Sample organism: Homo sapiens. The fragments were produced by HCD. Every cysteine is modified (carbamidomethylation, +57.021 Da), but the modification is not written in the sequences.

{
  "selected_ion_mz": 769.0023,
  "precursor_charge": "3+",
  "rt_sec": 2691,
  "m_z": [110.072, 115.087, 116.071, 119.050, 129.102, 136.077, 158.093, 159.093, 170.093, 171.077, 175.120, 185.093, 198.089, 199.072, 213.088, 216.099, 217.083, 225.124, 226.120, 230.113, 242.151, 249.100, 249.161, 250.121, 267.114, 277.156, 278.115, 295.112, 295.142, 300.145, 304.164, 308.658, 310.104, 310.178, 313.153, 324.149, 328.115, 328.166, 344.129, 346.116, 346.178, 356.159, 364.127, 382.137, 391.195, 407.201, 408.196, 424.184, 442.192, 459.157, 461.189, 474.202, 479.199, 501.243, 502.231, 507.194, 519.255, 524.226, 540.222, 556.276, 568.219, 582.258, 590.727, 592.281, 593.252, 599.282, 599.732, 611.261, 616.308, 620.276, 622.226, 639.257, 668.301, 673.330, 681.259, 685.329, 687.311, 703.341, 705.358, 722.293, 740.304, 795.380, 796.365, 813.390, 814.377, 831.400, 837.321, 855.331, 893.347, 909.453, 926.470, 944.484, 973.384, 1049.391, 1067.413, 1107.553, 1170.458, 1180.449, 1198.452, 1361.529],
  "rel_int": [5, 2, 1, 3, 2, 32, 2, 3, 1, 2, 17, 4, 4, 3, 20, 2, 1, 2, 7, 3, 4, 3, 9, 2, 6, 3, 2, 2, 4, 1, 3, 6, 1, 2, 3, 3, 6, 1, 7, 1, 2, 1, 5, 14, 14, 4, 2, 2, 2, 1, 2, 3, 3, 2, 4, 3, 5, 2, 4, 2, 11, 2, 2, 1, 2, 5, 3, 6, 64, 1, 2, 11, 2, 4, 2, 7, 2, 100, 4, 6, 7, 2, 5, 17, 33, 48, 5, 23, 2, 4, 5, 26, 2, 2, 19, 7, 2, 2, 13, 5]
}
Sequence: DEHWATDPDMYLQSPQSER, very high
Mods: none
Chemical formula: C98H141N27O36S
Theoretical neutral mass: 2303.9753 Da
Matched intensity: 88%
From protein: Serine/threonine-protein kinase PAK 6 (PAK6, Q9NQU5)
Location: 119-137
Taxon: Homo sapiens
Order taken from the database: D1-H3, P8-D9
Ion assignments: 110.072: imm. H, 136.077: imm. Y, 158.093: y1-NH3, 159.093: imm. W, 175.120: y1, 185.093: internal SP, 198.089: internal QS-H2O, 213.088: internal DP, 216.099: internal QS, 217.083: a2, 226.120: internal PQ, 242.151: internal LQ, 249.161: internal YL-CO, 277.156: internal YL, 295.112: internal MY, 295.142: internal QSP-H2O, 300.145: y5-NH3^2+, 304.164: y2, 308.658: y5^2+, 313.153: internal QSP, 324.149: internal HW, 328.115: internal DPD, 344.129: internal PDM, 364.127: b3-H2O, 382.137: b3, 391.195: y3, 407.201: y7-H2O^2+, 408.196: internal MYL, 459.157: internal DPDM, 474.202: internal WATD, 501.243: y4-H2O, 502.231: y4-NH3, 507.194: internal PDMY, 519.255: y4, 524.226: internal EHWA, 540.222: a4, 568.219: b4, 590.727: b10-H2O^2+, 599.282: y5-NH3, 599.732: b10^2+, 611.261: a5, 616.308: y5, 620.276: internal PDMYL, 639.257: b5, 668.301: y11-H2O^2+, 681.259: b11^2+, 685.329: y6-H2O, 703.341: y6, 722.293: b6-H2O, 740.304: b6, 813.390: y7-H2O, 814.377: y7-NH3, 831.400: y7, 837.321: b7-H2O, 855.331: b7, 926.470: y8-H2O, 944.484: y8, 1067.413: b9, 1107.553: y9, 1170.458: a10, 1180.449: b10-H2O, 1198.452: b10, 1361.529: b11